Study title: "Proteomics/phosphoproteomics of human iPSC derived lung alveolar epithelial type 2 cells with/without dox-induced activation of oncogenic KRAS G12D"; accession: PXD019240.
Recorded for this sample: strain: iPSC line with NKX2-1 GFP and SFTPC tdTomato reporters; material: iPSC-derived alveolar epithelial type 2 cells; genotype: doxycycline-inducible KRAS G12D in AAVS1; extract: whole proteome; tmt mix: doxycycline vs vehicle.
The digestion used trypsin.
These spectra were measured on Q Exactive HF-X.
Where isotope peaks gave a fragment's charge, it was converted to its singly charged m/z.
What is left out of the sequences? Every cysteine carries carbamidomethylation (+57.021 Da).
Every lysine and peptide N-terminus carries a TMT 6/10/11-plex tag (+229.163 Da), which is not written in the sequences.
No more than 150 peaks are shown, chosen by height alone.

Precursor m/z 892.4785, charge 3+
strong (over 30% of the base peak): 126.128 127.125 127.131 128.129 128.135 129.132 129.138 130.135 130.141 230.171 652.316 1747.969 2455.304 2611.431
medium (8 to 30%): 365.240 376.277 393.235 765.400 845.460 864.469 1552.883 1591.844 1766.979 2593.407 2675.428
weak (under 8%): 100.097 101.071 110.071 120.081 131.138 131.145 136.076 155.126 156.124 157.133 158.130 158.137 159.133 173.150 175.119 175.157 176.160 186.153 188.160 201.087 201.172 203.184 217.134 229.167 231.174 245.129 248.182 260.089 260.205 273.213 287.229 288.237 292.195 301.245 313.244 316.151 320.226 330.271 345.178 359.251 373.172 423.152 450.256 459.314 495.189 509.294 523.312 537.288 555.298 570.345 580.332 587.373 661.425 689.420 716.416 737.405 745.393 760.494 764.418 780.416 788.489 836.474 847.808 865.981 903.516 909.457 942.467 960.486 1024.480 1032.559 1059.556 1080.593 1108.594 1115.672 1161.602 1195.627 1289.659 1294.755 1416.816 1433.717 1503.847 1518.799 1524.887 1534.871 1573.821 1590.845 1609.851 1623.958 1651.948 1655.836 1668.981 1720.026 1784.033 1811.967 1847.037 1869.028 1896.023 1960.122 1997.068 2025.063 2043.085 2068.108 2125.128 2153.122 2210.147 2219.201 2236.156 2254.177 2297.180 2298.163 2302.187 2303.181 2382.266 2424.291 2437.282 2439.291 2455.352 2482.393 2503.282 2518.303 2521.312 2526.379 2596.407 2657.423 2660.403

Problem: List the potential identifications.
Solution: YGSDIVPFSKVDEEQM[+15.9949]K, firm

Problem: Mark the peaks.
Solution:
376.277 y1
523.312 y2
780.416 y4
909.457 y5
1024.480 y6
1811.967 y11
393.235 b1
450.256 b2
537.288 b3
652.316 b4
765.400 b5
864.469 b6
1108.594 b8
1195.627 b9
1552.883 b10
1651.948 b11
1766.979 b12
1896.023 b13
2025.063 b14
2153.122 b15
359.251 y1-NH3
459.314 y2-CH4SO
587.373 y3-CH4SO
716.416 y4-CH4SO
845.460 y5-CH4SO
960.486 y6-CH4SO
1059.556 y7-CH4SO
1416.816 y8-CH4SO
1503.847 y9-CH4SO
1747.969 y11-CH4SO
1847.037 y12-CH4SO
1960.122 y13-CH4SO
2219.201 y16-CH4SO
1534.871 b10-H2O
2236.156 b16-CH4SO
365.240 a1
509.294 a3
737.405 a5
836.474 a6
1080.593 a8
1524.887 a10
1623.958 a11
1997.068 a14
2125.128 a15
2675.428 precursor
260.089 internal GSD
316.151 internal SDI
373.172 internal GSDI
689.420 internal PFSK
788.489 internal PFSKV
903.516 internal PFSKVD
101.071 Q immonium
120.081 F immonium
136.076 Y immonium
230.171 intact tag
126.128 reporter ion
127.125 reporter ion
127.131 reporter ion
128.129 reporter ion
128.135 reporter ion
129.132 reporter ion
129.138 reporter ion
130.135 reporter ion
130.141 reporter ion
131.138 reporter ion
131.145 reporter ion
231.174 intact tag isotope

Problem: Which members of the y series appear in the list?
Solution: y1, y2, y4, y5, y6 and y11.